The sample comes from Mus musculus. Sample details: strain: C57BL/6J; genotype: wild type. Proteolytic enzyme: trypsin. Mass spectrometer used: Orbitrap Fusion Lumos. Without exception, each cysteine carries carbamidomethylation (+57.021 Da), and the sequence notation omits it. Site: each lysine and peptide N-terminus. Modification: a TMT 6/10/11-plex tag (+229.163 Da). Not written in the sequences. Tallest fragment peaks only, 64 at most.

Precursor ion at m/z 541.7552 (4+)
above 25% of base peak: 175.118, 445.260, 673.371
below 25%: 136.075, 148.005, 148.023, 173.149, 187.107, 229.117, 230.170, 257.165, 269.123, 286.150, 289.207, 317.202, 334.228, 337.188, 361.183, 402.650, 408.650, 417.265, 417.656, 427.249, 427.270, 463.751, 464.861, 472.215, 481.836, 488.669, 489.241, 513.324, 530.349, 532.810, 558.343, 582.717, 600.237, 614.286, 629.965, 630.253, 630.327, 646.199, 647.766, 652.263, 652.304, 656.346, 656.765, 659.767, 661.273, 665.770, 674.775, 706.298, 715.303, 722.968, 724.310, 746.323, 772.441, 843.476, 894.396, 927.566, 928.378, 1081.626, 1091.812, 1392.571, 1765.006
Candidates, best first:
- SQIDVALSQDSTYQGER plus a calcium ion in place of two protons (+37.947 Da), site not determined (confidence 0.90)
Taxon: Mus musculus
Observed mass: 2162.992 Da
Fragment matches:
* 136.075 = Imm-Y
* 175.118 = y1
* 229.117 = internal ID
* 230.170 = tag ion
* 286.150 = y2-18
* 289.207 = a1
* 317.202 = b1
* 361.183 = y3
* 417.265 = a2
* 427.249 = b2-18
* 445.260 = b2
* 472.215 = y4-17
* 488.669 = y8-17^2+
* 489.241 = y4
* 530.349 = a3
* 558.343 = b3
* 652.263 = y11-18^2+
* 652.304 = y5
* 656.346 = b4-17
* 661.273 = y11^2+
* 673.371 = b4
* 746.323 = y13^2+
* 772.441 = b5
* 843.476 = b6
* 1392.571 = y12